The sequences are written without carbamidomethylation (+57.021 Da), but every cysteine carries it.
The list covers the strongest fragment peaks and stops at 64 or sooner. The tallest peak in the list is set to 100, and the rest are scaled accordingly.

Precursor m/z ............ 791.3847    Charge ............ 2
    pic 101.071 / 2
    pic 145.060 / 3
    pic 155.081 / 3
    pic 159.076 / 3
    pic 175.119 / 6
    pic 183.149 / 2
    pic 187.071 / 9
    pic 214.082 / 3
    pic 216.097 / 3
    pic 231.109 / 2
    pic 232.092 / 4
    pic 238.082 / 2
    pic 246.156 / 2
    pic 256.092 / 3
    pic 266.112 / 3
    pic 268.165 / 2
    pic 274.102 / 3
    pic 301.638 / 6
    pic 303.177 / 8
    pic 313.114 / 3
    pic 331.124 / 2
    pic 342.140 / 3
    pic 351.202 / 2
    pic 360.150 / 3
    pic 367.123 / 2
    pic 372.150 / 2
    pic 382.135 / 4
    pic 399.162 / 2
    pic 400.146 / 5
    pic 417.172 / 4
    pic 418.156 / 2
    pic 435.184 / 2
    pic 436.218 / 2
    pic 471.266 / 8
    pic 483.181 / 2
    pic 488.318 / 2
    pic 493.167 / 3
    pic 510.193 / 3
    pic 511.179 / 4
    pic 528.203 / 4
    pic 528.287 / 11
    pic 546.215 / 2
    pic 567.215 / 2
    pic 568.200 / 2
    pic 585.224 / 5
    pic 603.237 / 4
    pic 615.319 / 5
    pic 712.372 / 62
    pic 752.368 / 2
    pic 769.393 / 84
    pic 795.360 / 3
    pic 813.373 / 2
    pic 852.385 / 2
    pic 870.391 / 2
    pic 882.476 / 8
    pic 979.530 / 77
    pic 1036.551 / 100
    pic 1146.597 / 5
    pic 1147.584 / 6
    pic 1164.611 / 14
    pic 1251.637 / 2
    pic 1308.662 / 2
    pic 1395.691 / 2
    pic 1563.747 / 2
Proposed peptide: GESGSQGPLGPSGPAGAR
Confidence in the match: 0.99
Runners-up: none in contention
Chemical formula: C64H104N22O25; Calculated mass: 1580.7543 Da; Matched intensity: 89%; Backbone bonds with an ion: 15 of 17; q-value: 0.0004; Observed mass: 1580.755 Da; Stretches of unproven order: G1-E2, P14-A15
Assignments: immonium Q at 101.071, internal SG at 145.060, internal GP at 155.081, a2 at 159.076, y1 at 175.119, b2 at 187.071, internal SGS-H2O at 214.082, internal SQ at 216.097, internal SGS at 232.092, y2 at 246.156, b3-H2O at 256.092, internal GPL at 268.165, b3 at 274.102, y3 at 303.177, b4-H2O at 313.114, b4 at 331.124, internal SGSQ at 360.150, b5-H2O at 400.146, b5 at 418.156, y5 at 471.266, b6-H2O at 528.203, y6 at 528.287, b6 at 546.215, b7-H2O at 585.224, b7 at 603.237, y7 at 615.319, y8 at 712.372, y9-NH3 at 752.368, y9 at 769.393, b9-H2O at 795.360, b9 at 813.373, b10-H2O at 852.385, b10 at 870.391, y10 at 882.476, y11 at 979.530, y12 at 1036.551, y13-H2O at 1146.597, y13-NH3 at 1147.584, y13 at 1164.611, y14 at 1251.637, y15 at 1308.662, y16 at 1395.691

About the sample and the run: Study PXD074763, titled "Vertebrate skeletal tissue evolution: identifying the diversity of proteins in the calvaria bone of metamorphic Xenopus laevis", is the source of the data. The sample was obtained from Xenopus laevis. Sample conditions: material: calvaria bone (frontoparietal); time: stage NF60 (metamorphic tadpole). The enzyme used for digestion was trypsin. What were the spectra measured on? Q Exactive HF-X. Peaks come from MaxQuant's processed lists, in which most multiply charged fragments are given as 1+.